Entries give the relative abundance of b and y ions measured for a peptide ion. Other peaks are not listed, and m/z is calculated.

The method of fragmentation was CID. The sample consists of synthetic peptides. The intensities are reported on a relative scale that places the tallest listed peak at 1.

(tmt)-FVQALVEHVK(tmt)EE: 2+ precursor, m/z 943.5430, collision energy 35
[377.239,0.12] [b_1]
[476.307,0.15] [b_2]
[577.332,0.04] [b_8++]
[604.366,0.25] [b_3]
[606.345,0.06] [y_8++]
[626.866,0.31] [b_9++]
[634.361,0.25] [y_3]
[675.403,0.28] [b_4]
[705.893,0.04] [y_10++]
[733.429,0.22] [y_4]
[755.427,0.27] [y_11++]
[788.487,0.36] [b_5]
[805.495,0.39] [b_10++]
[870.016,1.00] [b_11++]
[870.488,0.81] [y_5]
[887.555,0.50] [b_6]
[999.531,0.30] [y_6]
[1016.598,0.35] [b_7]
[1098.599,0.29] [y_7]
[1153.657,0.22] [b_8]
[1211.683,0.19] [y_8]
[1252.725,0.15] [b_9]
[1282.720,0.17] [y_9]
[1410.779,0.12] [y_10]
[1509.847,0.13] [y_11]

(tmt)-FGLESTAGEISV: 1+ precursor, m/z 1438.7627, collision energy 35
[434.260,0.03] [b_2]
[547.344,0.07] [b_3]
[676.351,0.23] [y_7]
[763.383,0.12] [y_8]
[864.466,0.18] [b_6]
[935.504,0.23] [b_7]
[992.525,0.19] [b_8]
[1121.568,1.00] [b_9]
[1234.652,0.80] [b_10]
[1321.684,0.29] [b_11]

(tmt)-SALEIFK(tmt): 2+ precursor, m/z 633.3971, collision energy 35
[317.202,0.29] [b_1]
[376.276,0.59] [y_1]
[383.239,0.05] [y_4++]
[388.239,0.68] [b_2]
[439.781,0.01] [y_5++]
[475.300,0.13] [y_6++]
[501.323,1.00] [b_3]
[523.344,0.84] [y_2]
[636.428,0.04] [y_3]
[743.450,0.66] [b_5]
[765.471,0.79] [y_4]
[878.555,0.60] [y_5]
[890.518,0.43] [b_6]
[949.592,0.30] [y_6]

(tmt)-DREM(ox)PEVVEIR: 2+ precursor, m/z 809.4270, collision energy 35
[288.203,0.03] [y_2]
[615.382,0.01] [y_5]
[637.332,0.02] [y_10++]
[777.376,1.00] [b_4]
[1330.651,0.02] [b_9]

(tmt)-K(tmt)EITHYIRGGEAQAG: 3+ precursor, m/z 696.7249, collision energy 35
[358.739,0.39] [b_2++]
[415.281,0.17] [b_3++]
[465.805,0.19] [b_4++]
[511.257,0.06] [y_10++]
[532.236,0.06] [y_6]
[534.334,0.33] [b_5++]
[579.786,0.06] [y_11++]
[587.428,0.11] [b_1]
[589.258,0.06] [y_7]
[615.866,0.22] [b_6++]
[630.310,0.11] [y_12++]
[672.408,1.00] [b_7++]
[716.471,0.08] [b_2]
[745.359,0.08] [y_8]
[750.459,0.14] [b_8++]
[751.373,0.06] [y_14++]
[807.480,0.06] [b_10++]
[829.555,0.11] [b_3]
[858.443,0.17] [y_9]
[872.001,0.36] [b_11++]
[907.520,0.47] [b_12++]
[930.602,0.14] [b_4]
[971.549,0.64] [b_13++]
[1007.068,0.06] [b_14++]
[1021.506,0.19] [y_10]
[1158.565,0.08] [y_11]
[1259.613,0.08] [y_12]
[1372.697,0.03] [y_13]

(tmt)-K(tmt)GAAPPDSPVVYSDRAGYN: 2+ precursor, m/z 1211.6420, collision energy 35
[580.284,0.07] [y_5]
[587.428,0.09] [b_1]
[644.450,0.05] [b_2]
[715.487,0.16] [b_3]
[782.343,0.02] [y_7]
[786.524,0.38] [b_4]
[883.577,0.02] [b_5]
[922.004,0.02] [b_14++]
[945.406,0.02] [y_8]
[980.629,0.01] [b_6]
[1000.054,0.06] [b_15++]
[1035.573,0.02] [b_16++]
[1044.474,0.02] [y_9]
[1064.084,0.03] [b_17++]
[1095.656,1.00] [b_7]
[1145.615,0.07] [b_18++]
[1182.688,0.04] [b_8]
[1240.596,0.02] [y_11]
[1327.628,0.46] [y_12]
[1378.809,0.02] [b_10]
[1442.655,0.02] [y_13]
[1477.878,0.05] [b_11]
[1539.707,0.01] [y_14]
[1636.760,0.13] [y_15]
[1640.941,0.01] [b_12]
[1707.797,0.02] [y_16]
[1835.856,0.03] [y_18]
[1843.000,0.12] [b_14]

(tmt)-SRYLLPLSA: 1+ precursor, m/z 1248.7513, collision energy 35
[473.303,0.28] [b_2]
[636.367,0.17] [b_3]
[749.451,0.41] [b_4]
[862.535,1.00] [b_5]
[932.556,0.17] [y_8]
[959.588,0.07] [b_6]
[1072.672,0.34] [b_7]
[1159.704,0.97] [b_8]

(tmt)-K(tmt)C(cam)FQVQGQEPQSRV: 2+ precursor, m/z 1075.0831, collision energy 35
[586.331,0.70] [y_5]
[587.428,0.40] [b_1]
[653.871,0.02] [b_7++]
[715.373,0.09] [y_6]
[717.900,0.09] [b_8++]
[747.459,0.07] [b_2]
[782.421,0.12] [b_9++]
[830.948,0.05] [b_10++]
[843.432,0.05] [y_7]
[894.527,0.19] [b_3]
[900.453,0.30] [y_8]
[938.493,0.07] [b_12++]
[1016.544,0.47] [b_13++]
[1022.586,0.42] [b_4]
[1028.512,0.26] [y_9]
[1121.654,0.28] [b_5]
[1127.580,0.16] [y_10]
[1249.713,0.37] [b_6]
[1255.639,0.12] [y_11]
[1306.734,0.09] [b_7]
[1402.707,0.14] [y_12]
[1434.793,0.23] [b_8]
[1562.738,0.33] [y_13]
[1563.835,1.00] [b_9]
[1788.947,0.02] [b_11]
[1875.979,0.02] [b_12]

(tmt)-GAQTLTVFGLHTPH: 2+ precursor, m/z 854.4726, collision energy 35
[253.130,0.04] [y_2]
[354.177,0.02] [y_3]
[358.229,0.01] [b_2]
[486.287,0.02] [b_3]
[491.236,0.01] [y_4]
[587.335,0.03] [b_4]
[661.342,0.04] [y_6]
[677.888,0.35] [b_11++]
[700.419,0.05] [b_5]
[711.380,0.01] [y_13++]
[728.411,1.00] [b_12++]
[776.938,0.24] [b_13++]
[801.467,0.06] [b_6]
[808.410,0.04] [y_7]
[900.535,0.08] [b_7]
[907.478,0.01] [y_8]
[1008.526,0.02] [y_9]
[1047.604,0.07] [b_8]
[1104.625,0.07] [b_9]
[1121.610,0.04] [y_10]
[1217.709,0.18] [b_10]
[1354.768,0.10] [b_11]
[1455.816,0.20] [b_12]
[1552.869,0.04] [b_13]